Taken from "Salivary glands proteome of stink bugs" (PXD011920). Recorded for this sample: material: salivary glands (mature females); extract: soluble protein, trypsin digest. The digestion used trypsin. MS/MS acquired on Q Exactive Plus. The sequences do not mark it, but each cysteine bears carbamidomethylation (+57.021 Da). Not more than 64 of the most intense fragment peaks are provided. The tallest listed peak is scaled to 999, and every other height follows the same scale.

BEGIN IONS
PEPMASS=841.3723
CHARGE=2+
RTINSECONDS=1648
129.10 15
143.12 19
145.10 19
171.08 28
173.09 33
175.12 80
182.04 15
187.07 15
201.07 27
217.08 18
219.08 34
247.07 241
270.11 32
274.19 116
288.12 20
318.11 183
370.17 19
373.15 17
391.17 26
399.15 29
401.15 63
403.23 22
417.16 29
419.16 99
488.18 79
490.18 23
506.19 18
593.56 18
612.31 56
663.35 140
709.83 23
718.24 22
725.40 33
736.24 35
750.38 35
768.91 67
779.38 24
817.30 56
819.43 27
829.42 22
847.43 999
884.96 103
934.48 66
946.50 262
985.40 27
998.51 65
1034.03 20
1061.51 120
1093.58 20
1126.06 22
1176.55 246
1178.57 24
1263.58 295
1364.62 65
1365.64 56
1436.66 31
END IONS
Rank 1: MDATSN[Deamidated]DVPSPYEVR (prob. 0.99)
Modified residues: deamidation on N6; Neutral mass: 1680.730 Da
Annotation: 145.10 = int. AT-CO, 173.09 = int. AT, 175.12 = y1, 187.07 = int. DA, 219.08 = a2, 247.07 = b2, 270.11 = int. DAT-H2O, 274.19 = y2, 288.12 = int. DAT, 318.11 = b3, 391.17 = a4, 401.15 = b4-H2O, 403.23 = y3, 417.16 = int. SN[Deamidated]DV, 419.16 = b4, 488.18 = b5-H2O, 506.19 = b5, 663.35 = y5, 718.24 = b7-H2O, 736.24 = b7, 750.38 = y6, 817.30 = b8-H2O, 829.42 = y7-H2O, 847.43 = y7, 946.50 = y8, 1176.55 = y10, 1263.58 = y11, 1364.62 = y12